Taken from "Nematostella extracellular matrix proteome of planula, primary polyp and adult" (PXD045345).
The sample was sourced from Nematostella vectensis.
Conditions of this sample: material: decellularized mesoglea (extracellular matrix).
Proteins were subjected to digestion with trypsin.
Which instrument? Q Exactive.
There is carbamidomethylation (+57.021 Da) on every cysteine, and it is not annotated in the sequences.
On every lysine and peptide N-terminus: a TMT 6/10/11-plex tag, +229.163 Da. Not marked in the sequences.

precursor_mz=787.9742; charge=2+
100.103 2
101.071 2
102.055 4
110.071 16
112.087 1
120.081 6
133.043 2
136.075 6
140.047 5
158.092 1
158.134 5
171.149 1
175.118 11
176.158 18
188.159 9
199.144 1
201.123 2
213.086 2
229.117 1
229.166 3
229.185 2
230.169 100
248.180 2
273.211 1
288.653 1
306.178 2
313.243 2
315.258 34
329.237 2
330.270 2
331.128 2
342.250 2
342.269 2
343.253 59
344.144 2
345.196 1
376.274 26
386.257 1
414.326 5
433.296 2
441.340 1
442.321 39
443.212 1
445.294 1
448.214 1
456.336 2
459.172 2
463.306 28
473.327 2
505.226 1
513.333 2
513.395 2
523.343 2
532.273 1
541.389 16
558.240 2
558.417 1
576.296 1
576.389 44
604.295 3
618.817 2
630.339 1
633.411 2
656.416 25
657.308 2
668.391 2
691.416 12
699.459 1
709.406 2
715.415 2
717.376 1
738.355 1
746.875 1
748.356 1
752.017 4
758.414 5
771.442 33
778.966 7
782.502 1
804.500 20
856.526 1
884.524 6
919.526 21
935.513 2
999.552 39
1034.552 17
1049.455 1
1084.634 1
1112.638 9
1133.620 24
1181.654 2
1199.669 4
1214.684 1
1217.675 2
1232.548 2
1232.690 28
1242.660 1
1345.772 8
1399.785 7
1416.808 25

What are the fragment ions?
ion	m/z
cleaved tag	230.169
b1	343.253
y3	576.389
b2	442.321
b7	999.552
a1	315.258
b5	771.442
y2	463.306
y9	1232.690
y1	376.274
b4	656.416
y8	1133.620
y6	919.526
y5	804.500
y7	1034.552
b3	541.389
y4	691.416
b8	1112.638
parent-H2O++	778.966
b6	884.524
a2	414.326
b9	1199.669
a3	513.395
int(DDLD)	459.172
int(IS)	201.123
b9-H2O	1181.654
int(DDL)	344.144
a8	1084.634
y2-H2O	445.294
int(VDDL)	443.212
int(VV)	199.144
int(DL)	229.117
int(VV-CO)	171.149
y9-H2O	1214.684
a6	856.526

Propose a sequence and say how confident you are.
IVVDDLDISK
Est. probability: 0.99
Other possibilities: none

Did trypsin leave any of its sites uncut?
There are none.

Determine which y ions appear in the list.
y1, y2, y3, y4, y5, y6, y7, y8 and y9.

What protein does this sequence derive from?
ABC-type glutathione-S-conjugate transporter (NEMVEDRAFT_v1g190171, A7SII0), residues 1042 to 1051.

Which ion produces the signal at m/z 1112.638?
m/z 1112.638 represents b8, namely the first 8 residues (IVVDDLDI), charge 1+.